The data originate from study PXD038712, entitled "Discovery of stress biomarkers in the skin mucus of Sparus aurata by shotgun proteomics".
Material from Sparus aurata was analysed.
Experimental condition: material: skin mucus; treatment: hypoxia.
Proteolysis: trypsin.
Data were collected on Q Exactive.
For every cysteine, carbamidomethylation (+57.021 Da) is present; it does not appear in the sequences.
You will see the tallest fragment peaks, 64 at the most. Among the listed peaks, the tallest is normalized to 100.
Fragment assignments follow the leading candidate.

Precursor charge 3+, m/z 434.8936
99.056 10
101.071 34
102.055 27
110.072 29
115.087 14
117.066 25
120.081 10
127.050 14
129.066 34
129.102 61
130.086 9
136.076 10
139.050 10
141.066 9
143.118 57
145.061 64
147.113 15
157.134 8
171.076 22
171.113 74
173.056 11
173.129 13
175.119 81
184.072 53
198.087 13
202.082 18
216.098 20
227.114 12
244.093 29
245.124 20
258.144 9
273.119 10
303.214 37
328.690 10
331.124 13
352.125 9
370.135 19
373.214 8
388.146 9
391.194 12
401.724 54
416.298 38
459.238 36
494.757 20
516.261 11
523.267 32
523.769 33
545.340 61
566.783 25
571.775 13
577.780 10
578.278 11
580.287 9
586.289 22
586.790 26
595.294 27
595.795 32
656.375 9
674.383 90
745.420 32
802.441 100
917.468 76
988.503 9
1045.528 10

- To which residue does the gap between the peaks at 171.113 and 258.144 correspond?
  The spacing comes out at 87.031. That corresponds to serine (S), residue mass 87.032.

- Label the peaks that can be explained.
  802.441,y7
674.383,y5
175.119,y1
917.468,y8
171.113,b2
145.061,int. GS
545.340,y4
143.118,a2
401.724,y7^2+
184.072,int. GSG-18
416.298,y3
303.214,y2
459.238,y8^2+
101.071,int. GA-28
129.066,int. GA
523.769,y10^2+ 13C
745.420,y6
595.795,y12^2+ 13C
523.267,y10^2+
244.093,int. GAD
102.055,imm. E
595.294,y12^2+
586.790,y12-18^2+ 13C
117.066,int. GS-28
566.783,y11^2+
586.289,y12-18^2+
216.098,int. SGA
494.757,y9^2+
202.082,int. GSG
127.050,int. GS-18
198.087,int. SGA-18
331.124,int. SGAD
173.056,int. DG
273.119,int. GSGA
1045.528,y10
328.690,y5-18^2+
258.144,b3
988.503,y9
656.375,y5-18
373.214,y6^2+

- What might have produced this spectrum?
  {"LGSGADGAEEIKR": 0.99}

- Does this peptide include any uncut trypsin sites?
  No cut occurred after K12, so the count is 1.

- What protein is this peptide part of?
  Ribosomal protein S6 kinase (RPS6KA1, A0A671VA79), residues 333 to 345.

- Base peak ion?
  The annotation at m/z 802.441 is y7, which stands for the last 7 residues (GAEEIKR), charge 1+.